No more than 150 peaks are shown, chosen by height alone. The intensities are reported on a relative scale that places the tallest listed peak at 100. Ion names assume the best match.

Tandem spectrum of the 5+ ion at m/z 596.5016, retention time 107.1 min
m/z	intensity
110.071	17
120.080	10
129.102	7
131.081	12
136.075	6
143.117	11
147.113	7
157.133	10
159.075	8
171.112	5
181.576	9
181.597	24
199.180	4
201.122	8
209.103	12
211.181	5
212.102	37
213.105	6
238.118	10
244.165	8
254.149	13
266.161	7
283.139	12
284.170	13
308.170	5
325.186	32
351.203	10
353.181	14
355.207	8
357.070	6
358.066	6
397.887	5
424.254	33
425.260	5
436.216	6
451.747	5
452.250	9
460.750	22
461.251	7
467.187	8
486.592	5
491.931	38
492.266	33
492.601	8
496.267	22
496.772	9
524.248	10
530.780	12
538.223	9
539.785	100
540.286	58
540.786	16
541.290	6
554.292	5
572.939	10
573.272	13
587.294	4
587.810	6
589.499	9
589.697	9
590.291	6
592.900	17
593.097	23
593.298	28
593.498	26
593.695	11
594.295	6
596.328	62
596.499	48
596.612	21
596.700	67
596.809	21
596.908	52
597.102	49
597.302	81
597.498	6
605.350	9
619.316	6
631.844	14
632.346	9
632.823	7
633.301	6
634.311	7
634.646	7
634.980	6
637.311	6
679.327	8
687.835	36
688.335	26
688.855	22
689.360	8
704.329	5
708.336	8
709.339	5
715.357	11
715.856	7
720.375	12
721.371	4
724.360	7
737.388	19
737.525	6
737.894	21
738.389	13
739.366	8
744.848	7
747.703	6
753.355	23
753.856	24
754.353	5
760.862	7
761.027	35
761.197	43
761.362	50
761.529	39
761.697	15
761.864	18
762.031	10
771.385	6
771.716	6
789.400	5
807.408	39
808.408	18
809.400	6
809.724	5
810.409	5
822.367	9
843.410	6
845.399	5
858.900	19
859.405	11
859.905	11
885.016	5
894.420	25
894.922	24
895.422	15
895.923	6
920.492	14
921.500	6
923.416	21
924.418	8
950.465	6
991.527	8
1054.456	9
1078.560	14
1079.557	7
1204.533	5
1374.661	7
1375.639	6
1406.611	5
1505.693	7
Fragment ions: imm(H) = 110.07, y1-H2O = 129.10, SA-CO internal = 131.08, a2 = 143.12, y1 = 147.11, SA internal = 159.08, b2 = 171.11, LS internal = 201.12, AH internal = 209.10, PN internal = 212.10, PN internal isotope = 213.11, y2-H2O = 266.16, PNA internal = 283.14, y2 = 284.17, VAH internal = 308.17, y3 = 355.21, y11+++ = 397.89, y8-H2O++ = 451.75, b5-H2O = 452.25, y8++ = 460.75, y8++ isotope = 461.25, y14+++ = 491.93, y14+++ isotope = 492.27, y14+++ 2nd isotope = 492.60, y9++ = 496.27, y9++ isotope = 496.77, y10-H2O++ = 530.78, y10++ = 539.79, y10++ isotope = 540.29, y10++ 2nd isotope = 540.79, y10++ 3rd isotope = 541.29, PNALSA internal = 554.29, y11-NH3++ = 587.81, precursor-H2O^5 = 592.90, precursor-NH3^5 = 593.10, precursor-NH3^5 isotope = 593.30, precursor-NH3^5 2nd isotope = 593.50, precursor-NH3^5 3rd isotope = 593.70, precursor^5 = 596.50, precursor^5 isotope = 596.70, y5 = 605.35, y12++ = 631.84, y12++ isotope = 632.35, b14-NH3++ = 679.33, b14++ = 687.84, b14++ isotope = 688.34, y6 = 720.38, y14++ = 737.39, y14++ isotope = 737.89, y14++ 2nd isotope = 738.39, b8-NH3 = 739.37, b15-NH3++ = 744.85, b15++ = 753.36, b15++ isotope = 753.86, b15++ 2nd isotope = 754.35, y7-H2O = 789.40, y7 = 807.41, y7 isotope = 808.41, b17++ = 858.90, b17++ isotope = 859.41, b17++ 2nd isotope = 859.91, b18++ = 894.42, b18++ isotope = 894.92, b18++ 2nd isotope = 895.42, b18++ 3rd isotope = 895.92, y8 = 920.49, y8 isotope = 921.50, y9 = 991.53, y10 = 1078.56, y10 isotope = 1079.56, b14 = 1374.66, b15 = 1505.69
Proposed peptide: VADALTNAVAHVD[-18.0106]DMPNALSALSDLHAHK
Probability correct: 0.35
Runners-up: VADALTNAVAHVDD[-18.0106]MPNALSALSDLHAHK (confidence 0.35); VAD[-18.0106]ALTNAVAHVDDMPNALSALSDLHAHK (confidence 0.15); anything else (confidence 0.15)
From protein: Hemoglobin subunit alpha (HBA1, P69905) | Location: 63-91 | Measured neutral mass: 2977.472 Da

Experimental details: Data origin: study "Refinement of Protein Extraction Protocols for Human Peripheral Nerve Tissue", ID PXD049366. The sample derives from Homo sapiens. Sample conditions: material: sural nerve tissue, fresh frozen; extract: RIPA buffer then 8 M urea, Bullet Blender; dose: 10000 µg tissue. Peptides were produced with trypsin as the protease. Tandem mass spectra were obtained on Orbitrap Eclipse by means of HCD fragmentation.